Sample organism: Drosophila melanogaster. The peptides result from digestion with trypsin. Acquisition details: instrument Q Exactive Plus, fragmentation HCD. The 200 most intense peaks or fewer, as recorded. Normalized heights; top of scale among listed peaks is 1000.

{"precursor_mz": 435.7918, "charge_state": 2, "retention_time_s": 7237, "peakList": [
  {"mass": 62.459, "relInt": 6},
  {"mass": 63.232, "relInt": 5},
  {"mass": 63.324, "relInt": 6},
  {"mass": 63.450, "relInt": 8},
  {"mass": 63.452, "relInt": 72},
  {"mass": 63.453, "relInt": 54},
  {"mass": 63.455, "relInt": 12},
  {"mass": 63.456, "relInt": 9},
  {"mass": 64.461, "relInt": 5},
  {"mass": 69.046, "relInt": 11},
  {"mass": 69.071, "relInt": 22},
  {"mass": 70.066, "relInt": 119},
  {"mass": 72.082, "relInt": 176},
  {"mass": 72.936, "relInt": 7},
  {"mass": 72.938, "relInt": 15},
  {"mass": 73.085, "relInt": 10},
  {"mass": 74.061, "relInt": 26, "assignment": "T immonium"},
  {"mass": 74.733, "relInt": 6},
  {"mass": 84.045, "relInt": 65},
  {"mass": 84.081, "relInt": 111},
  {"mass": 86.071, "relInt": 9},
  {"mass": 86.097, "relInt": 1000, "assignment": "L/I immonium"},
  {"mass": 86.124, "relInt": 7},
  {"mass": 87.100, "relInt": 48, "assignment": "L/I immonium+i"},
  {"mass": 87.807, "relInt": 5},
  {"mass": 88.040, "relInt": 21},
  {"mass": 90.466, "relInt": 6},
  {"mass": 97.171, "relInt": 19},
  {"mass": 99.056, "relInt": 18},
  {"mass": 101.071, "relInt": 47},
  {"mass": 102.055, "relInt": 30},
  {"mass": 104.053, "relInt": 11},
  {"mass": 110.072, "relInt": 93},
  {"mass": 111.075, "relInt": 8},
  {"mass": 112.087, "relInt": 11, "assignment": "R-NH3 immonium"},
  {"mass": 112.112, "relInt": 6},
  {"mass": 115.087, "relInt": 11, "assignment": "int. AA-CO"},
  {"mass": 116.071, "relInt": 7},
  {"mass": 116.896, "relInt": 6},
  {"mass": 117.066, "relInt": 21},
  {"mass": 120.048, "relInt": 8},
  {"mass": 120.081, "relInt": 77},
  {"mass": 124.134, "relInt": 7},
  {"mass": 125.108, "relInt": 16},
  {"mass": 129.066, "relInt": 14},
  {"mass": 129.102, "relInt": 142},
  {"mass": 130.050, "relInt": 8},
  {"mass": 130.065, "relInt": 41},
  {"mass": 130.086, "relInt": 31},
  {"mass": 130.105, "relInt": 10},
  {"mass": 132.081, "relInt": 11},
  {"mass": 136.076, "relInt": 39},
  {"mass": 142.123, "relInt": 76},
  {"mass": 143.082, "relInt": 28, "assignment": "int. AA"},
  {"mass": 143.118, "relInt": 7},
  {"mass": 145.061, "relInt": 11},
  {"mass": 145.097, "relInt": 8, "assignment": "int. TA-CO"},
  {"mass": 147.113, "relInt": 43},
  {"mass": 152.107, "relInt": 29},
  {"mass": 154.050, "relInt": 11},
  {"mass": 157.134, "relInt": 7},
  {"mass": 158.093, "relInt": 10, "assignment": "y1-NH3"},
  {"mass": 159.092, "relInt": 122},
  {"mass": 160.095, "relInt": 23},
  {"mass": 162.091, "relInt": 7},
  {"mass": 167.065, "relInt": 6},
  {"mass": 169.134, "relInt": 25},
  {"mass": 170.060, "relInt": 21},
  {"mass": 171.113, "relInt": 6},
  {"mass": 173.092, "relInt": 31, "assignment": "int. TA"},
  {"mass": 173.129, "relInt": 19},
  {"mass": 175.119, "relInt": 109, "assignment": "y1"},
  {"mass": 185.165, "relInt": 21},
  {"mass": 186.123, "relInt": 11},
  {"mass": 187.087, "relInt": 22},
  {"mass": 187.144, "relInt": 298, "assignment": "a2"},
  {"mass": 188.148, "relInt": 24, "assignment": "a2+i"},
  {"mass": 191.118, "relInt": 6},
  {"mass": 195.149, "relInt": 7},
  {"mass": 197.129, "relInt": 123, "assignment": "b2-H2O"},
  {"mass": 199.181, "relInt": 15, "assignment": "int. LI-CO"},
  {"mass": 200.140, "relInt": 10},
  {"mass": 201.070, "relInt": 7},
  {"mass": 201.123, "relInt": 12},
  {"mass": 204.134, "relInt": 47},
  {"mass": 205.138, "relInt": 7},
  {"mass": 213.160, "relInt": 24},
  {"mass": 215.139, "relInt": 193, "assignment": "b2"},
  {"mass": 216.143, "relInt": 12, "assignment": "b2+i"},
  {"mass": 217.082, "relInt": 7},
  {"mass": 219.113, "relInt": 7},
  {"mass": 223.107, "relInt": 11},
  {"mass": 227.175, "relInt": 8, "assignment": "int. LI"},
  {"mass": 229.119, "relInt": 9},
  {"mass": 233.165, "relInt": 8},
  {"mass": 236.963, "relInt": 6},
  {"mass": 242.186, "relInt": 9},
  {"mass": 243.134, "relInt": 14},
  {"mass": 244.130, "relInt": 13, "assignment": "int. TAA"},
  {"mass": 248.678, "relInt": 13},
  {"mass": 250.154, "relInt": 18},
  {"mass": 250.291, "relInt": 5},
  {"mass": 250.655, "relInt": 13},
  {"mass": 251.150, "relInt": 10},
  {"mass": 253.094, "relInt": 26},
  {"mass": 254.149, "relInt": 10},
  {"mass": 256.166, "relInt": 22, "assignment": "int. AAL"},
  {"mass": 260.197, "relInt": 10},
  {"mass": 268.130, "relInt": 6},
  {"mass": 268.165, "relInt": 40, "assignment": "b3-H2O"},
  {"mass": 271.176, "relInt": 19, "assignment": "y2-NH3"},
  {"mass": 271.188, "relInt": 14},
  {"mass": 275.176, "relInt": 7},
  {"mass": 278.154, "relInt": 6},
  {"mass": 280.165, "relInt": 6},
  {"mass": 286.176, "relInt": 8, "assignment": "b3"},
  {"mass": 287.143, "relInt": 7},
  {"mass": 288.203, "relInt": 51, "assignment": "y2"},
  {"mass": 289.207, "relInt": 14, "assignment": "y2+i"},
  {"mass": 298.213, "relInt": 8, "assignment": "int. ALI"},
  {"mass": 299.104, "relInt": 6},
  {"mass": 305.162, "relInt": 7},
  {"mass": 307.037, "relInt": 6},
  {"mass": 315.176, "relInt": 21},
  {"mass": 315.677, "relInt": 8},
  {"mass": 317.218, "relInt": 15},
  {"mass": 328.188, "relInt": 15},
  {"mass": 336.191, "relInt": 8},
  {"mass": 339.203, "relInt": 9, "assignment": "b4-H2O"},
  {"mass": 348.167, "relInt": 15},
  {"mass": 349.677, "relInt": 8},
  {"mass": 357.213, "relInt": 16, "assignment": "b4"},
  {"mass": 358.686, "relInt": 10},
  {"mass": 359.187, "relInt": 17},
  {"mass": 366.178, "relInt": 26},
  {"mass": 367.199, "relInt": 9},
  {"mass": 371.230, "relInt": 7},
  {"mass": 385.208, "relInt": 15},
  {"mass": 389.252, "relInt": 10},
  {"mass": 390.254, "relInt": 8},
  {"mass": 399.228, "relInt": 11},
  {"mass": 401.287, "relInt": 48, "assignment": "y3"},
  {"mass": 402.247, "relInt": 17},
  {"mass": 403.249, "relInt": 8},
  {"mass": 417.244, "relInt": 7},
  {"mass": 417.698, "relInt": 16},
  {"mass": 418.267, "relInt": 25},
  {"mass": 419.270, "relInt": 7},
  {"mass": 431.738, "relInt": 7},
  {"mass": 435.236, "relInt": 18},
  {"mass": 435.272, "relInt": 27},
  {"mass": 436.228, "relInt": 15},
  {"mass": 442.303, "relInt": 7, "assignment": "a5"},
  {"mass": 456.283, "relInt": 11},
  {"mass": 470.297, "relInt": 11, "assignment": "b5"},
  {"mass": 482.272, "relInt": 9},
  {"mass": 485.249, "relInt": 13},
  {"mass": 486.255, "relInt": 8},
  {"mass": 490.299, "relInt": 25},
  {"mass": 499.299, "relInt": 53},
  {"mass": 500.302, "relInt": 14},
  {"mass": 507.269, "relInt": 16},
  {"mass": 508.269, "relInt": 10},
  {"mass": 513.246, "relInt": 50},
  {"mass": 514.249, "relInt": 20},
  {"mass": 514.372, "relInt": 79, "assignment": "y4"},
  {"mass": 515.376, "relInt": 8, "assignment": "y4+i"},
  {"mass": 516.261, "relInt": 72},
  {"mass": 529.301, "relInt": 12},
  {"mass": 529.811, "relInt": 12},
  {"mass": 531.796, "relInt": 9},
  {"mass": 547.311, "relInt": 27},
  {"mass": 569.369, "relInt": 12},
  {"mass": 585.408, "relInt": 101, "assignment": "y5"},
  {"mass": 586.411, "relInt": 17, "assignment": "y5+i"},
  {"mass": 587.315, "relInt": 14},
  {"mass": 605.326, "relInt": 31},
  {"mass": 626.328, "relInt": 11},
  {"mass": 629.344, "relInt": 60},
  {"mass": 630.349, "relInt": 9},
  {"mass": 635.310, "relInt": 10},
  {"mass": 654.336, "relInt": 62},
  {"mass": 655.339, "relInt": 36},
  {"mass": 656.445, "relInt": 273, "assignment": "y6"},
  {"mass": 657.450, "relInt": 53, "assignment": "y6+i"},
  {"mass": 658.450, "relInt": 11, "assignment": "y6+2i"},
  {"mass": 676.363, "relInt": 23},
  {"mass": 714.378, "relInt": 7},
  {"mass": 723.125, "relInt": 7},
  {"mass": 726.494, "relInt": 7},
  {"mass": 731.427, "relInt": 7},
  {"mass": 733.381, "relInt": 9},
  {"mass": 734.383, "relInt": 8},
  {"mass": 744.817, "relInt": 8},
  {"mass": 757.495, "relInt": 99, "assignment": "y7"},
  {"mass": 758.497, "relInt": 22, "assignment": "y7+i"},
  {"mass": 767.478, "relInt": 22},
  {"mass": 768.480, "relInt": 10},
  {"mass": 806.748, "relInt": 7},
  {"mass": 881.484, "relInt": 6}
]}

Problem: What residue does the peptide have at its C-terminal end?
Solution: R, that is, arginine.

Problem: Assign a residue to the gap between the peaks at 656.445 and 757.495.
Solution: A residue mass of 101.048, that of threonine (T), matches the observed gap of 101.050.

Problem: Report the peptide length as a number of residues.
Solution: The peptide is 8 residues long.

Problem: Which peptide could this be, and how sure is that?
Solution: LTAALIIR
Chance of being right: 0.99
Likely co-fragmented peptide: LKEVVWETLGK, 3+, precursor 434.59. Ions: y1 147.113, y2 204.134, b2 242.186, y3 317.218, b3 371.230, y4 418.267, y5 547.311, b5 569.369